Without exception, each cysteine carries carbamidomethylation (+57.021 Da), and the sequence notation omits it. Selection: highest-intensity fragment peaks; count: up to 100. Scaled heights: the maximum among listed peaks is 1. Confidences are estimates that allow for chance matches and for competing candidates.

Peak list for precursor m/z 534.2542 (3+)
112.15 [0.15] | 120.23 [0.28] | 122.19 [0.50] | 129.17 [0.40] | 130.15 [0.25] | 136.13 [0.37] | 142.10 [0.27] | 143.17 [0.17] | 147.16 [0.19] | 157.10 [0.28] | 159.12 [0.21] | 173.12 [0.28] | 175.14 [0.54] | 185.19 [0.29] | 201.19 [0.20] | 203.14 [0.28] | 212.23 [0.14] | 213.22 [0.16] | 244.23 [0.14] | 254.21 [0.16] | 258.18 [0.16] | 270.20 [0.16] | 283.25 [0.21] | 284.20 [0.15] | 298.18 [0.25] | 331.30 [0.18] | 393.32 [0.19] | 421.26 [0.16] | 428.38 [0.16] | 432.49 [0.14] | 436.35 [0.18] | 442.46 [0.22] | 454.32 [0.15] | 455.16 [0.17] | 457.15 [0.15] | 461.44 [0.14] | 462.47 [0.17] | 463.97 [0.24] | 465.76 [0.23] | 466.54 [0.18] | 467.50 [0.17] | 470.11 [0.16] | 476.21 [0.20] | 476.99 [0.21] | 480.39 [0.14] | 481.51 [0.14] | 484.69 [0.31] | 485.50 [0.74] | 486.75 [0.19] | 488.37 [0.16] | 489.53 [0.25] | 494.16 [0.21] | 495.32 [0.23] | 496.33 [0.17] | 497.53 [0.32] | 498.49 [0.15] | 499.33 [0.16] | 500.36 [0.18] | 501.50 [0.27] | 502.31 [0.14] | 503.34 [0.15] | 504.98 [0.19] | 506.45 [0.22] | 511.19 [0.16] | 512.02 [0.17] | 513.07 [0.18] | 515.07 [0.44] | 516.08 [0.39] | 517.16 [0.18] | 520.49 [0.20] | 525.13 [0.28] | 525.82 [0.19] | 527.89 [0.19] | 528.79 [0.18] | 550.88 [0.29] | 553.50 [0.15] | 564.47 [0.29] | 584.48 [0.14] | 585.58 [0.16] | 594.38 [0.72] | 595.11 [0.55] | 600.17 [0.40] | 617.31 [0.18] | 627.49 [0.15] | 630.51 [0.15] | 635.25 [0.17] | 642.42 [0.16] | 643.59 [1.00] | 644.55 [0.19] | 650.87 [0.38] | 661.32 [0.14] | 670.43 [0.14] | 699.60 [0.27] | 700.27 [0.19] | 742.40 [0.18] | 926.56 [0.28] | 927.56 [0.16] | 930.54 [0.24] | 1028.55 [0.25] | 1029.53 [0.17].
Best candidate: DSISAVSSEKVS(+79.97)PSK
Confidence: 85%
Other candidates: DSISAVSSEKVSPS(+79.97)K (prob. 10%)
The peaks do not settle the modification site.
Modified residues: phosphorylation on S12 | Formula: C63H110N17O29P | Intensity explained: 24% | Protein match: Microtubule-associated protein 1B (MAP1B, P46821) | Protein's organism: Homo sapiens | Precursor neutral mass: 1599.741 Da | Stretches of unproven order: D1-S2, S7-S12, P13-S14
Annotation (first sequence): {"129.17": "y1-H2O", "147.16": "y1", "175.14": "a2", "203.14": "b2", "298.18": "b3-H2O", "331.30": "y3", "499.33": "y5-H3PO4", "515.07": "y9^2+", "564.47": "y10^2+", "594.38": "y12-H3PO4^2+", "600.17": "y11^2+", "643.59": "y12^2+", "650.87": "y13-H3PO4^2+", "1028.55": "y9", "1029.53": "y9 isotope"}

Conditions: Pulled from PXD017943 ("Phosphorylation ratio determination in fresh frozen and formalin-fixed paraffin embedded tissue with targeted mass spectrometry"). Origin (species): Homo sapiens. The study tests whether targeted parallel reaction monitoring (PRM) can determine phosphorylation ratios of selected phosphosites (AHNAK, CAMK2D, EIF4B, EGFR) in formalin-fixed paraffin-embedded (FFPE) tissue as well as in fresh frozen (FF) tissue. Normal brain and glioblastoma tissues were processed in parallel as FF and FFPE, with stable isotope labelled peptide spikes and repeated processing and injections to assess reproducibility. Conditions of this sample: material: formalin-fixed paraffin-embedded brain tissue; clinical group: normal brain. Source instrument: Orbitrap Fusion Lumos. Low-resolution MS/MS; allow 0.5 m/z on fragment masses.